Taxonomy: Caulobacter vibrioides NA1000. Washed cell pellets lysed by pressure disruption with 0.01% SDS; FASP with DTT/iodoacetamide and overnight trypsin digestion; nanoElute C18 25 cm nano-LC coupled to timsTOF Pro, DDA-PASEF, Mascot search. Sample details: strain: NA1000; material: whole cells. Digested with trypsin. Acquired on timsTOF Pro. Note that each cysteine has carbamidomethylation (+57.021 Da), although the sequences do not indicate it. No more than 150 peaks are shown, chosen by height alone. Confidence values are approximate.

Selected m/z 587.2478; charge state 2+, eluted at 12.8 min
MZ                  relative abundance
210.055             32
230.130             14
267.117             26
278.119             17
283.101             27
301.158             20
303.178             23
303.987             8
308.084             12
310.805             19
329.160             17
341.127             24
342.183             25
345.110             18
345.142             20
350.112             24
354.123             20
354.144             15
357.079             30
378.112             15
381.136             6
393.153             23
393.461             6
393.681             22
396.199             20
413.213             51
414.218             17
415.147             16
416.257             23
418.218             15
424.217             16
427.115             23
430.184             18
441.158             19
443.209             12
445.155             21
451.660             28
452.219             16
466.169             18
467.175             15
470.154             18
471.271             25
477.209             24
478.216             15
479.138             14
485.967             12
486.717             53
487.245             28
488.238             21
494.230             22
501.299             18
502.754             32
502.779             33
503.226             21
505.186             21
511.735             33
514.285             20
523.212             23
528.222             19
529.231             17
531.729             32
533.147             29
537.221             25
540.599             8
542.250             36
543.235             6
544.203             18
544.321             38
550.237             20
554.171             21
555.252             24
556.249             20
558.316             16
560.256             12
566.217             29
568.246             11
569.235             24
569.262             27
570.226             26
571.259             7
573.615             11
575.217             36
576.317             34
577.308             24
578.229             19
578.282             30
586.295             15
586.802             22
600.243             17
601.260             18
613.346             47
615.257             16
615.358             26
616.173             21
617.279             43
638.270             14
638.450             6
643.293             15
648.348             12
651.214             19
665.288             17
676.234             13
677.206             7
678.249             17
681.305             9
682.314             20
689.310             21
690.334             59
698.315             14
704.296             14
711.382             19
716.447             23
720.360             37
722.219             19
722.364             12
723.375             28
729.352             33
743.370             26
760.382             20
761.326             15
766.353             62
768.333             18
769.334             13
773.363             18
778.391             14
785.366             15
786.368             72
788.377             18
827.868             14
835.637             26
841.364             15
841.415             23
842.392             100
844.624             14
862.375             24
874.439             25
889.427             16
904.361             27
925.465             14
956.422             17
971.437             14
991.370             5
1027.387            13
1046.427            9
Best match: SDEGPAGM[+15.9949]HEK
Posterior probability: 90%
Alternative assignments: none
Chemical formula: C46H72N14O20S
Calculated monoisotopic mass: 1172.4768 Da
Error: +3.6 ppm
Matched intensity: 12%
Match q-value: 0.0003
Protein: Glucose-6-phosphate isomerase (pgi, B8GY92)
Fragment annotation: 413.213 y3 +HEK, 560.256 y4 +M[+15.9949], 617.279 y5 +G, 785.366 y7 +PA, 842.392 y8 +G, 971.437 y9 +E, 1027.387 b10, 600.243 y5-NH3, 768.333 y7-NH3, 477.209 y9-H2O^2, 505.186 b10-H2O^2, 578.229 p-H2O^2, 414.218 y3+i, 769.334 y7-NH3+i